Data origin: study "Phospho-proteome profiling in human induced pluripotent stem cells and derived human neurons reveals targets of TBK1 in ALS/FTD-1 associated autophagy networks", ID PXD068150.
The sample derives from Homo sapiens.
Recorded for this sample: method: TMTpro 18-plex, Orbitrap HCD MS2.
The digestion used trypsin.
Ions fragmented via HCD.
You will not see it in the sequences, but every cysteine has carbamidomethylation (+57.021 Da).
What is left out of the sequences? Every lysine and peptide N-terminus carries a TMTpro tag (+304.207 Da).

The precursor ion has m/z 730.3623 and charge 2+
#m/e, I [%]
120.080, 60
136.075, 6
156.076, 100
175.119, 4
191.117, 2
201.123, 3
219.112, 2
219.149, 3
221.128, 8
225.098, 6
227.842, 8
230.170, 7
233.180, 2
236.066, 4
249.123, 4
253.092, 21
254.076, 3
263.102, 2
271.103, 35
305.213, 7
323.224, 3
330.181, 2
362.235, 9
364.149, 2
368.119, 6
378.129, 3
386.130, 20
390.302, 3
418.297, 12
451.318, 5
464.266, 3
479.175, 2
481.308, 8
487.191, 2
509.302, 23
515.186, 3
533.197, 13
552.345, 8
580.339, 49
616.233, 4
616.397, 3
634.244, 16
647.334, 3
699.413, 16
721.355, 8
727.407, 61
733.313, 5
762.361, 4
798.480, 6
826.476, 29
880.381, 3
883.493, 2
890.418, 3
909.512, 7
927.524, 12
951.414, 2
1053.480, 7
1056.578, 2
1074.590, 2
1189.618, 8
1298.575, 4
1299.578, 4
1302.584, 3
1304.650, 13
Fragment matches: 156.076 -> y1; 271.103 -> y2; 386.130 -> y3; 533.197 -> y4; 634.244 -> y5; 733.313 -> y6; 880.381 -> y7; 951.414 -> y8; 362.235 -> b1; 509.302 -> b2; 580.339 -> b3; 727.407 -> b4; 826.476 -> b5; 927.524 -> b6; 1074.590 -> b7; 1189.618 -> b8; 1304.650 -> b9; 253.092 -> y2-H2O; 368.119 -> y3-H2O; 515.186 -> y4-H2O; 616.233 -> y5-H2O; 909.512 -> b6-H2O; 1056.578 -> b7-H2O; 481.308 -> a2; 552.345 -> a3; 699.413 -> a4; 798.480 -> a5; 721.355 -> precursor-H2O++; 191.117 -> internal FA-CO; 201.123 -> internal VT; 219.112 -> internal FA; 221.128 -> internal TF-CO; 249.123 -> internal TF; 263.102 -> internal FD; 364.149 -> internal TFD; 378.129 -> internal FDD; 479.175 -> internal TFDD; 120.080 -> immonium F; 305.213 -> cleaved tag
Leading candidate: GFAFVTFDDH
Confidence: 99%
Theoretical neutral mass: 1458.7104 Da | Precursor error: -0.3 ppm | Share of listed intensity explained: 85% | Neutral mass: 1458.710 Da | Peptide ends: one end was not made by the enzyme